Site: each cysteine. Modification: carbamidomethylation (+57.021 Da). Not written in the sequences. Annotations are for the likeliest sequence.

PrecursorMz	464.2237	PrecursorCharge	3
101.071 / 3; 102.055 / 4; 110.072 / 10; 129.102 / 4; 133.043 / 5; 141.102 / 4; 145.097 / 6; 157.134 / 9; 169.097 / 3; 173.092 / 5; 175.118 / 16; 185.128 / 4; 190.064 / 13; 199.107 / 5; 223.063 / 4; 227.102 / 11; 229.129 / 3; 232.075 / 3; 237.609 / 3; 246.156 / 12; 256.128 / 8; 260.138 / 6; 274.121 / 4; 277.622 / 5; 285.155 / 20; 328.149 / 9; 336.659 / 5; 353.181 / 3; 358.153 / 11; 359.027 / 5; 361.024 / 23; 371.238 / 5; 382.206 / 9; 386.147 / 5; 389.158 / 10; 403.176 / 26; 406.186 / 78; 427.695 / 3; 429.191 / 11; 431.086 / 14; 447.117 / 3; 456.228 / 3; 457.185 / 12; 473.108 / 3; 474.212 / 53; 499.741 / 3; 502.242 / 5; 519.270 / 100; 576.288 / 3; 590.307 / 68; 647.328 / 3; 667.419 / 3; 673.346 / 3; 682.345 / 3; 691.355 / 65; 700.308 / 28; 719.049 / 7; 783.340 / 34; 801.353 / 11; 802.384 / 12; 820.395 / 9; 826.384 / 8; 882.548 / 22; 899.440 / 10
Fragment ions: 102.055 = immonium E, 133.043 = immonium C(cam), 141.102 = int AP-CO, 145.097 = int TA-CO, 157.134 = int AL-CO, 169.097 = int AP, 173.092 = int TA, 175.118 = y1, 185.128 = int AL, 199.107 = int PE-CO, 227.102 = int PE, 229.129 = y2-NH3, 232.075 = int CA, 237.609 = b4++, 246.156 = y2, 260.138 = y4++, 274.121 = int LC, 277.622 = b5-NH3++, 328.149 = int PET, 386.147 = b3-NH3, 389.158 = y3-NH3, 403.176 = b3, 406.186 = y3, 427.695 = b8-H2O++, 457.185 = b4-NH3, 474.212 = b4, 502.242 = y4-NH3, 519.270 = y4, 590.307 = y5, 673.346 = y6-H2O, 691.355 = y6, 700.308 = b6, 783.340 = b7-H2O, 801.353 = b7, 802.384 = y7-H2O, 820.395 = y7, 899.440 = y8-H2O
Possible peptides:
- NCKAPETALCAR, probability 98%
Theoretical neutral mass: 1389.6493 Da
Error: -0.0 ppm
Matched intensity: 75%
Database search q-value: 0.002
Precursor neutral mass: 1389.649 Da
Cleavage: one end was not made by the enzyme

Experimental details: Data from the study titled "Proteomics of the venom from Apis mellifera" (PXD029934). Derived from Apis mellifera. Conditions of this sample: material: crude venom. The sample was digested using trypsin. For these measurements the instrument was Q Exactive HF-X.